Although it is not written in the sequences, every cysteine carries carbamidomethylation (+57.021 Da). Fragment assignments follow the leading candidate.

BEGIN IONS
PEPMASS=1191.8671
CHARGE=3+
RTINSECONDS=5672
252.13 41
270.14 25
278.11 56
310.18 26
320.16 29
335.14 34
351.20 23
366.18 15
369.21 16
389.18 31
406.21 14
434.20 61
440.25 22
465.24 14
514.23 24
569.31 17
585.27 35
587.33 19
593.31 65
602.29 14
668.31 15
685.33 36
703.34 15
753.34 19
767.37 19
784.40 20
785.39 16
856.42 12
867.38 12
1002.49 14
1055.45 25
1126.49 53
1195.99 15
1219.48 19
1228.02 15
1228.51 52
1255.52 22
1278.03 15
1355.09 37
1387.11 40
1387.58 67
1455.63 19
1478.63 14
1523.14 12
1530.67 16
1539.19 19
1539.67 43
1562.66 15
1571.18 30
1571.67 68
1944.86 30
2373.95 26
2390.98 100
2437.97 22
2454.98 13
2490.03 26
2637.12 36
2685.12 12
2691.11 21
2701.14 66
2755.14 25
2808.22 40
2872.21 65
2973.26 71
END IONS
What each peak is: 310.18 = y2 +YK | 593.31 = y4 +PW | 753.34 = y5 +C | 867.38 = y6 +N | 1055.45 = y8 +ST | 1126.49 = y9 +A | 1255.52 = y10 +E | 2454.98 = y21 | 1228.02 = y21(2+) | 2701.14 = y23 +FV | 320.16 = b3 +VGY | 434.20 = b4 +N | 602.29 = b6 +PA | 703.34 = b7 +T | 1944.86 = b19 | 2437.97 = y21-NH3 | 1219.48 = y21-NH3(2+) | 2755.14 = y24-NH3 | 514.23 = b5-NH3 | 585.27 = b6-NH3 | 685.33 = b7-H2O | 784.40 = b8-H2O | 785.39 = b8-NH3 | 856.42 = b9-NH3 | 1002.49 = b10-H2O | 406.21 = a4 | 252.13 = internal PAT-H2O | 270.14 = internal PAT | 335.14 = internal GYN | 369.21 = internal PATV | 440.25 = internal PATVA
Top hit: VGYNPATVAFVPISGFNGDNM[Oxidation]LEASTNCPWYK, carrying a potassium ion in place of a proton (+37.956 Da) at an undetermined site - 0.40
Precursor neutral mass: 3572.579 Da

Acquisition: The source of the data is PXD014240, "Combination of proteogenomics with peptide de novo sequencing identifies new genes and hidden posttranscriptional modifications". Sample organism: Sordaria macrospora. Conditions of this sample: strain: R19027 (wild type); genotype: wild type; genome: PRJNA391581; material: mycelium; time: 7 days; medium: BMM liquid medium; method: trypsin digestion, pH 8. Proteins were digested with trypsin.